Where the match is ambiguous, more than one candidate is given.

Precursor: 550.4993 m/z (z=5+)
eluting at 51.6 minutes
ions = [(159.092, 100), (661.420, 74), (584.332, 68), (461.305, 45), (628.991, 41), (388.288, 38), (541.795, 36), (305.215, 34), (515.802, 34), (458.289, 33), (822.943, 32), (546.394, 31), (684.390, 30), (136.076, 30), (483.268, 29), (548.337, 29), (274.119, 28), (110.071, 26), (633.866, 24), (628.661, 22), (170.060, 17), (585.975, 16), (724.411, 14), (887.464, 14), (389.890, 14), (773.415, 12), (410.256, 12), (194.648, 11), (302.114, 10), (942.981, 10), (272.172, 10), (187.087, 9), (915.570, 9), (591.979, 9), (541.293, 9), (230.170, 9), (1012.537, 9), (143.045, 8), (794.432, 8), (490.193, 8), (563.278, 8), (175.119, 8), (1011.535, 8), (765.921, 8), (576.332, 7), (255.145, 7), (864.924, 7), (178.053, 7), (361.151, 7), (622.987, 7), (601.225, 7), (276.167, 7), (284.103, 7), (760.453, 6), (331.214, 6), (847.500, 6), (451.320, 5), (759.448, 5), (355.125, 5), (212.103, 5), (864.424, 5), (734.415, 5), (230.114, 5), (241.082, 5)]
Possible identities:
* LK[+304.2071]DWQEGGYTVHDK[+304.2071]PNPR (prob. 0.99)
Mods: a TMTpro tag on K2 and a TMTpro tag on K14
Theoretical neutral mass: 2747.4640 Da
Error: -1.4 ppm
Cleavages seen: 15 of 17
Protein: Long-chain-fatty-acid--CoA ligase 4 (Acsl4, Q9QUJ7)
Precursor neutral mass: 2747.460 Da
Stretches of unproven order: L1-K2, P15-N16
Peak identities: y1 at 175.119, y2 at 272.172, y4 at 483.268, y5 at 915.570, y5^2 at 458.289, y6^2 at 515.802, y7^2 at 584.332, y7^3 at 389.890, y8^2 at 633.866, y9^2 at 684.390, y10^2 at 765.921, y11^2 at 794.432, y12^2 at 822.943, y13^2 at 887.464, y13^3 at 591.979, b2 at 546.394, b3 at 661.420, b3^2 at 331.214, b4 at 847.500, y2-NH3 at 255.145, y14-NH3^2 at 942.981, PN internal at 212.103, DW-CO internal at 274.119, DW internal at 302.114, K[+304.2071]D internal at 548.337, K[+304.2071]DW internal at 734.415, imm H at 110.071, imm Y at 136.076, imm W at 159.092, whole tag at 305.215

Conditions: The study's record names Acyrthosiphon pisum and Mus musculus. Experimental condition: material: tissue membrane protein fraction (pooled TMT mix of six tissues); tmt channels: kidney, heart, brain, liver, brown adipose tissue, white adipose tissue (2 replicates each), tissue mixture; extract: SDC-ACE enriched de-palmitoylated peptides; method: TMTpro labelling, high pH RP fractionation, Orbitrap Exploris 480, HCD; fraction: high pH fraction 05. Cleavage enzyme: trypsin. The spectra were recorded with HCD fragmentation.